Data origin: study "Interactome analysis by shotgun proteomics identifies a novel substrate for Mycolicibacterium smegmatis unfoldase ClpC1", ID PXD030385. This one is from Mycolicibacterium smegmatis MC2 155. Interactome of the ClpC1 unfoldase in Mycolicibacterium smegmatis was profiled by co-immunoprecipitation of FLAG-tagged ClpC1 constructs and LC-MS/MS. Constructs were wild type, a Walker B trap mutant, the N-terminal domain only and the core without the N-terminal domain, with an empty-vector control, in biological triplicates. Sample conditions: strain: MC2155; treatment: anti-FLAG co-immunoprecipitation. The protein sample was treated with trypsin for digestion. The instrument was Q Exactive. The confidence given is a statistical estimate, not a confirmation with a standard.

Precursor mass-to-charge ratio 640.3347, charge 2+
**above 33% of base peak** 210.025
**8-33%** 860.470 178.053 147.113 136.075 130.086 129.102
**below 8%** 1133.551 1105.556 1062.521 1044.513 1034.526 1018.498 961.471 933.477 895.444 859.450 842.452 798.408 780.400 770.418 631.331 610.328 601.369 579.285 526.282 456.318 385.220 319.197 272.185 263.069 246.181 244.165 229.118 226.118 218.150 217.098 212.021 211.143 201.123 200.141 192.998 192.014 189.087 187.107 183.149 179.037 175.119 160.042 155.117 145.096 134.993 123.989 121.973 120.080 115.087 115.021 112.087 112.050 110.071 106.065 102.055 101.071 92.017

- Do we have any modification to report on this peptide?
  No modifications to list.

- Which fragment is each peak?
  147.113: y_1, 218.150: y_2, 319.197: y_3, 895.444: y_8, 526.282: y_9^2, 229.118: b_2, 385.220: b_3, 610.328: b_5, 798.408: b_7, 961.471: b_8, 1062.521: b_9, 1133.551: b_10, 129.102: y_1-H2O, 130.086: y_1-NH3, 200.141: y_2-H2O, 1034.526: y_9-NH3, 780.400: b_7-H2O, 1044.513: b_9-H2O, 201.123: a_2, 770.418: a_7, 933.477: a_8, 1105.556: a_10, 631.331: p-H2O^2, 101.071: imm Q, 102.055: imm E, 112.087: imm R-NH3, 136.075: imm Y

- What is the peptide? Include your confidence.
  VERPQTSYTAK
Estimated confidence: very high
Alternative assignments: -